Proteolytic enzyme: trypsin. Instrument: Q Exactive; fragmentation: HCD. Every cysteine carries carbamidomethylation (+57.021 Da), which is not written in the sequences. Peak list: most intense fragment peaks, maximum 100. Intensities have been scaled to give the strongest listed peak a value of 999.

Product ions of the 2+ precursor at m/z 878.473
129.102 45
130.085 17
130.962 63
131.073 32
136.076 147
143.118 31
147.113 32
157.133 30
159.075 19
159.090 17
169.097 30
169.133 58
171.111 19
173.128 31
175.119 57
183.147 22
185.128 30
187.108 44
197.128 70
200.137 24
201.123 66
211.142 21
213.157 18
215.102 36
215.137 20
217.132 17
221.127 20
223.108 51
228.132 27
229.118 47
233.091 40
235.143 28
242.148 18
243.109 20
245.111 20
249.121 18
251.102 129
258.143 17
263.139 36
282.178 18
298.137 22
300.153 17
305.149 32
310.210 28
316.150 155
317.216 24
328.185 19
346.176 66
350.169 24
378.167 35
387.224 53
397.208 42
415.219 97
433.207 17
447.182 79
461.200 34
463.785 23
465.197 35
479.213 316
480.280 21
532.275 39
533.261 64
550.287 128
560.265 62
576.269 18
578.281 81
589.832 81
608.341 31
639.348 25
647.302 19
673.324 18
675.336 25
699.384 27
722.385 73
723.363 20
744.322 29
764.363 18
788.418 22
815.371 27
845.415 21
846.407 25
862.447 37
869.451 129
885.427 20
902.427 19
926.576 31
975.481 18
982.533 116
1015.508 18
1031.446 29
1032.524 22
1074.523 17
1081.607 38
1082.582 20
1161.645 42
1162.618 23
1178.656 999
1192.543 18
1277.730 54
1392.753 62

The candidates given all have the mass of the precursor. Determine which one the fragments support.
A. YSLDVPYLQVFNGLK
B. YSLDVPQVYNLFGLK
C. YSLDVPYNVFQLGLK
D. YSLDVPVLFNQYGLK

D, that is, YSLDVPVLFNQYGLK.

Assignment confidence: 99%
Labelled peaks: y1-H2O 129.102 | y1-NH3 130.085 | Imm-Y 136.076 | internal-GL-CO 143.118 | y1 147.113 | internal-VP-CO 169.133 | internal-GL 171.111 | internal-SL-CO 173.128 | internal-DV-CO 187.108 | internal-VP 197.128 | internal-SL 201.123 | internal-VL 213.157 | internal-DV 215.102 | a2 223.108 | internal-LD 229.118 | b2-H2O 233.091 | internal-NQ 243.109 | b2 251.102 | internal-SLD-H2O 298.137 | internal-PVL 310.210 | internal-SLD 316.150 | y3 317.216 | internal-LDV 328.185 | b3-H2O 346.176 | internal-SLDV 415.219 | b4-H2O 461.200 | b4 479.213 | y4 480.280 | a5 550.287 | b5 578.281 | y10++ 589.832 | y5 608.341 | b6 675.336 | internal-PVLFNQ 699.384 | y6 722.385 | y14-NH3++ 788.418 | y7 869.451 | y8 982.533 | y9 1081.607 | y10 1178.656 | y11 1277.730 | y12 1392.753